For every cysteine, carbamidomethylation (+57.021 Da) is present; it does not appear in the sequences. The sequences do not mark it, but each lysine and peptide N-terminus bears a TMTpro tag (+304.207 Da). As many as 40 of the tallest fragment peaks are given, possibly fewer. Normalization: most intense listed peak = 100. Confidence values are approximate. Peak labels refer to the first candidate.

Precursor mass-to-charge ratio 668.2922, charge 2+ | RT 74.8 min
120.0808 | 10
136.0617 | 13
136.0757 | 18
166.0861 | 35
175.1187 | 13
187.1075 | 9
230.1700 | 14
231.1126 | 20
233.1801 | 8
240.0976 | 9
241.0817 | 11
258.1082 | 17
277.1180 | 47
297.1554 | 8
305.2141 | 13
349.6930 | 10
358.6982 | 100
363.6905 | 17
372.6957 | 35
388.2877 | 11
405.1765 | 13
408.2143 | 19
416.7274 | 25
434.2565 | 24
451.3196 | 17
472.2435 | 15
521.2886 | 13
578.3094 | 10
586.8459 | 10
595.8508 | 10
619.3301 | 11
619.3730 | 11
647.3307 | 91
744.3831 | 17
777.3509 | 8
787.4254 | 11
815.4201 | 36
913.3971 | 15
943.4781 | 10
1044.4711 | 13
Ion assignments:
120.0808: Imm-F
166.0861: y1
240.0976: int. QE-18
258.1082: int. QE
277.1180: y2-18
297.1554: int. PAQ
305.2141: intact tag
405.1765: y3-18
434.2565: b1
521.2886: b2
578.3094: b3
647.3307: b4-98
744.3831: b5-98
815.4201: b6-98
913.3971: b6
943.4781: b7-98
Leading candidate: ESGS[Phospho]PAQEF
P(correct): 99%
Modified residues: phosphorylation on S4
Molecular formula: C48[13C]7H84N11[15N]2O23P
Theoretical neutral mass: 1334.5716 Da
Error: -1.3 ppm
Bonds covered: 5 of 8
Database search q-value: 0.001
Organism: Mus musculus
Measured neutral mass: 1334.570 Da
Cleavage: one end was not made by the enzyme
Order not fixed by the main ion series: S4-A6, Q7-E8

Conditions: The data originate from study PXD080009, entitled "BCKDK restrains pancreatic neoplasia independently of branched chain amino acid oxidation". Biological source: Mus musculus. Sample conditions: material: pancreas tissue; extract: phosphopeptide enrichment (Fe-NTA). The protease used was trypsin. Run on Orbitrap Fusion Lumos, fragmented with HCD.